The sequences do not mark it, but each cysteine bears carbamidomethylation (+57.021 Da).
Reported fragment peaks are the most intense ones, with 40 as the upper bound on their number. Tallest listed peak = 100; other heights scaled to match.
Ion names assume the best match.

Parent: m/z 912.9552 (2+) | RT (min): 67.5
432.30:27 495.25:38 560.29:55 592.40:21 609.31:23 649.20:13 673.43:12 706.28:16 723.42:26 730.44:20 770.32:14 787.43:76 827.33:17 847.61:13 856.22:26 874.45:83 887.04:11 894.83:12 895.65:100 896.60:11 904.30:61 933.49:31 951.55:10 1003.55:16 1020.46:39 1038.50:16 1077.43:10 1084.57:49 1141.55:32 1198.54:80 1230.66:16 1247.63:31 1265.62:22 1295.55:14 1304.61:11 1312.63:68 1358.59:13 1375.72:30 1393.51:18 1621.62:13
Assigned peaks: y5 432.30; b8-H2O 495.25; y7 560.29; b9-H2O 609.31; y8 673.43; b11-H2O 723.42; y9 730.44; y19^2+ or y10-NH3 770.32; y10 787.43; y21^2+ 827.33; y22^2+ 856.22; y11 874.45; prec-H2O^2+ 904.30; b13-H2O 933.49; b13 951.55; b14-H2O 1020.46; b14 1038.50; b15-H2O 1077.43; y13 1084.57; y14 1141.55; y15 1198.54; b17-H2O 1247.63; b17 1265.62; y16-NH3 1295.55; b18-H2O 1304.61; y16 1312.63; b19-H2O 1375.72; b22 1621.62
Putative peptide: GGGGGGGLNGGPLSGGLGAGGNGK 99%
Modified residues: none; Elemental formula: C73H121N27O28; Precursor error: +4.6 ppm; Intensity explained: 78%; Backbone bonds with an ion: 13 of 23; Protein match: Uncharacterized protein (TNCV_844411, A0A8X7BLG6); Precursor neutral mass: 1823.896 Da

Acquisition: Taxon: Trichonephila clavipes. Proteomic characterisation of dragline silk from the orb-weaver spider Trichonephila clavipes. Three silk samples were each injected twice; there are no experimental groups. Sample details: material: dragline silk. Enzyme used for proteolysis: trypsin. The spectra were recorded on LTQ Orbitrap. The fragment scans are low resolution (about ±0.5 m/z).